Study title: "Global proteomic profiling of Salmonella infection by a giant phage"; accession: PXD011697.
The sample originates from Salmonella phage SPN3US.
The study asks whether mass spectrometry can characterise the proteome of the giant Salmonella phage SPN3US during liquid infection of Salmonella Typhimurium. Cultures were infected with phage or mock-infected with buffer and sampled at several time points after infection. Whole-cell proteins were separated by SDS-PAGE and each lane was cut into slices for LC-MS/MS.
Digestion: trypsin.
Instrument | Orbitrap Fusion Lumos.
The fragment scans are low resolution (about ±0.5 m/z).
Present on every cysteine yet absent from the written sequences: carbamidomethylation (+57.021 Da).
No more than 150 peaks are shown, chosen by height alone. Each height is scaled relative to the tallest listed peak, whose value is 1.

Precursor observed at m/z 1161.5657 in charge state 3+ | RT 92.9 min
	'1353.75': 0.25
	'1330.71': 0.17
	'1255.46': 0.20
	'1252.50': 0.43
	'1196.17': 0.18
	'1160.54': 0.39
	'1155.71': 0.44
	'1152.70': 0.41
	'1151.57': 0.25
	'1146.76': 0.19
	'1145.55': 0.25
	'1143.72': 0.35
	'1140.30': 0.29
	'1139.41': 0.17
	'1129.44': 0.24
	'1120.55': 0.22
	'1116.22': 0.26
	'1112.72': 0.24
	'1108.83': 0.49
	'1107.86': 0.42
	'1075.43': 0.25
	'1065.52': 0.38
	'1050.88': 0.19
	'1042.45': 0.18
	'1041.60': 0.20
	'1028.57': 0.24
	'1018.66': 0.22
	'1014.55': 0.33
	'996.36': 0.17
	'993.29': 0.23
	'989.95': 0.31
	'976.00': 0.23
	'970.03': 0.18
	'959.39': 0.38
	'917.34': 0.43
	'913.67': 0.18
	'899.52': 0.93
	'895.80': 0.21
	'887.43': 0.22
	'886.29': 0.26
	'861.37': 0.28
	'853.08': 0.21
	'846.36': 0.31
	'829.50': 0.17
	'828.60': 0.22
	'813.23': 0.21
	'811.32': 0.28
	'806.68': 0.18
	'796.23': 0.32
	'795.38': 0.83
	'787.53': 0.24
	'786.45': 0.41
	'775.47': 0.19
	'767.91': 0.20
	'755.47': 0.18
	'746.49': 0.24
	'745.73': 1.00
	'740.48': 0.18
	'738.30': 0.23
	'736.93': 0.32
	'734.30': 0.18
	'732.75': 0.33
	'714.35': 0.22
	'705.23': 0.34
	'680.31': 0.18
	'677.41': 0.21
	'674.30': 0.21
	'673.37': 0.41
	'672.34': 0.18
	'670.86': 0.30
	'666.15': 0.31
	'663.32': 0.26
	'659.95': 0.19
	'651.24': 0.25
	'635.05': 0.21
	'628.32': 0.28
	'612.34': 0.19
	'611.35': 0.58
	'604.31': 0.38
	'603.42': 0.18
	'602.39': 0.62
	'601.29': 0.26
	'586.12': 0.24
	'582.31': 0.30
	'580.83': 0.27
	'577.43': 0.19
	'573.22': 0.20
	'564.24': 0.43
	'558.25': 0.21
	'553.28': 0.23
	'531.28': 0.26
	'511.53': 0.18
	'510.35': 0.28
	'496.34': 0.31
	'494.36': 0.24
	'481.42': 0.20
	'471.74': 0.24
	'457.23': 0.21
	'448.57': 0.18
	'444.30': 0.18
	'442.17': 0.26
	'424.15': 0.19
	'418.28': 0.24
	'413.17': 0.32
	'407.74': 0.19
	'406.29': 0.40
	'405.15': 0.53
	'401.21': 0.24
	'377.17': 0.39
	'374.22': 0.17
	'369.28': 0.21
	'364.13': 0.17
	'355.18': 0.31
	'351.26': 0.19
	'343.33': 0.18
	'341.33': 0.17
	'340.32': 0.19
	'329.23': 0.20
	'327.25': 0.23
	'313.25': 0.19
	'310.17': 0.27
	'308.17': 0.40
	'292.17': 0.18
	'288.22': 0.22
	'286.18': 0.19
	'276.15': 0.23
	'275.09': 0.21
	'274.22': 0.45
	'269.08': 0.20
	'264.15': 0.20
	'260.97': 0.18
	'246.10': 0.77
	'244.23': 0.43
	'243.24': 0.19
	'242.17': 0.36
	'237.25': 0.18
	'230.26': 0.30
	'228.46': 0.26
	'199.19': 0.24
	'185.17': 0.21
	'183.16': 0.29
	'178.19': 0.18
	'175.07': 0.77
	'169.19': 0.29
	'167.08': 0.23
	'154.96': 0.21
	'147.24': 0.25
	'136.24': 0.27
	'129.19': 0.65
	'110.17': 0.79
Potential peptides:
* RPLEDYLTGDVAFGDEDVHTTHDLLAAINER (99%)
Molecular formula: C151H232N42O53
Precursor error: +0.1 ppm
Bond coverage: 21 of 30
From protein: Virion structural protein (SPN3US_0138, G5DEN1)
Position in protein: 66-96
Taxon: Salmonella phage
Precursor neutral mass: 3481.675 Da
Explained peaks: 175.07 (y1); 418.28 (y3); 531.28 (y4); 602.39 (y5); 673.37 (y6); 786.45 (y7); 899.52 (y8); 1014.55 (y9); 1151.57 (y10); 1353.75 (y12); 795.38 (y14²⁺); 853.08 (y15²⁺); 917.34 (y16²⁺); 1112.72 (y20²⁺); 496.34 (b4); 611.35 (b5); 444.30 (b7²⁺); 580.83 (b10²⁺); 1330.71 (b12); 767.91 (b14²⁺); 1065.52 (b19²⁺); 1116.22 (b20²⁺); 286.18 (y2-H2O); 401.21 (y3-NH3); 129.19 (a1); 1155.71 (parent-H2O³⁺); 110.17 (imm(H)); 603.42 (y5 13C); 612.34 (b5 13C); 674.30 (y6 13C); 787.53 (y7 13C)